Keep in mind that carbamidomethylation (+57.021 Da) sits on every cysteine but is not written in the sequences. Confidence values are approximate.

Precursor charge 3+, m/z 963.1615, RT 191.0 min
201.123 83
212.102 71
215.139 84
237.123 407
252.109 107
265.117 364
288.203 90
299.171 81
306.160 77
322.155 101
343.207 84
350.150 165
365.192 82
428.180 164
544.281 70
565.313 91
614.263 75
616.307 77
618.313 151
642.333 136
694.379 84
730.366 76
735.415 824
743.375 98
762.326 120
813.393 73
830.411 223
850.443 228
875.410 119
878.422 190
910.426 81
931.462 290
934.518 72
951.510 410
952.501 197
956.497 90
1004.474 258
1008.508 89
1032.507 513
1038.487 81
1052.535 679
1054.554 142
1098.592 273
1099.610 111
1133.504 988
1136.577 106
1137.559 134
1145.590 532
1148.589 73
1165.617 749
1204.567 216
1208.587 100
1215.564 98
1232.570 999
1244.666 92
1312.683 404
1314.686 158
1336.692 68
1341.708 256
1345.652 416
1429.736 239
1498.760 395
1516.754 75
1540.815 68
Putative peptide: NHIMEHLEEVILGQVLTTSTGQNPAR
Probability: 99%
Theoretical neutral mass: 2886.4658 Da | Precursor mass error: -1.1 ppm | Intensity explained: 44% | Cleavages seen: 17 of 25 | From protein: Acetyl-CoA acetyltransferase, cytosolic (A0A5K4F2Y1) | Protein positions: 55-80
Assignments:
| m/z | ion |
|---|---|
| 212.102 | int NP |
| 215.139 | int LT |
| 252.109 | b2+ |
| 299.171 | int LGQ |
| 343.207 | y3+ |
| 365.192 | b3+ |
| 642.333 | y6+ |
| 743.375 | y7+ |
| 762.326 | b6+ |
| 813.393 | y8-NH3+ |
| 830.411 | y8+ |
| 875.410 | b7+ |
| 931.462 | y9+ |
| 1004.474 | b8+ |
| 1032.507 | y10+ |
| 1054.554 | y20-H2O++ |
| 1133.504 | b9+ |
| 1145.590 | y11+ |
| 1215.564 | b10-NH3+ |
| 1232.570 | b10+ |
| 1244.666 | y12+ |
| 1345.652 | b11+ |
| 1429.736 | y14+ |
| 1498.760 | b13-NH3+ |

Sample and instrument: Species sampled: Schistosoma mansoni. The sample: material: male head; time: adult, 45 days after mouse infection; sex: male. The proteins had been digested by trypsin.